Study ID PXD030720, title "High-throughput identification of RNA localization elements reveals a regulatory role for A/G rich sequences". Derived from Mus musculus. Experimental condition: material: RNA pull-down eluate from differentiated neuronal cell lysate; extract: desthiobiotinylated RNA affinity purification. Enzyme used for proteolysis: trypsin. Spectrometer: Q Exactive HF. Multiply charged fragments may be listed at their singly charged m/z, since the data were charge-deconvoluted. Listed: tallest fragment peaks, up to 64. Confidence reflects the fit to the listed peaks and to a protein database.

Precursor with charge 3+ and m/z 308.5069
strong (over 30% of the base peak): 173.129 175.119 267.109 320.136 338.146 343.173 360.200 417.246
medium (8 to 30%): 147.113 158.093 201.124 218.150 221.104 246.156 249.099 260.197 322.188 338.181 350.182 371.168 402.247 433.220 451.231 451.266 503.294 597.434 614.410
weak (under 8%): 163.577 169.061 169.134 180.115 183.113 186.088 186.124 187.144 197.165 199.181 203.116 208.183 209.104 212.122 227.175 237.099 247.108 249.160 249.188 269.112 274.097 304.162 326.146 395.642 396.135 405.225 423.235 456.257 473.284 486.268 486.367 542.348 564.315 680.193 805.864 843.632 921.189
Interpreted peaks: 338.146 = b3; 360.200 = y3; 175.119 = y1; 267.109 = b2; 343.173 = y3-NH3; 320.136 = b3-H2O; 451.231 = b4; 246.156 = y2; 249.099 = b2-H2O; 322.188 = internal-HAL; 158.093 = y1-NH3; 433.220 = b4-H2O; 423.235 = a4; 456.257 = y4-NH3; 227.175 = internal-LL; 209.104 = internal-HA; 199.181 = internal-LL-CO; 564.315 = b5; 186.088 = internal-NA; 473.284 = y4
Suggested sequence: EHALLNAR
How sure: confident
Modified residues: none
Elemental formula: C39H66N14O12
Calculated mass: 922.4985 Da
Precursor mass error: +0.4 ppm
Matched intensity: 57%
Bonds covered: 6 of 7
From protein: Activating signal cointegrator 1 complex subunit 3 (Ascc3, E9PZJ8)
Location: 378-385
Measured neutral mass: 922.499 Da
Stretches of unproven order: E1-H2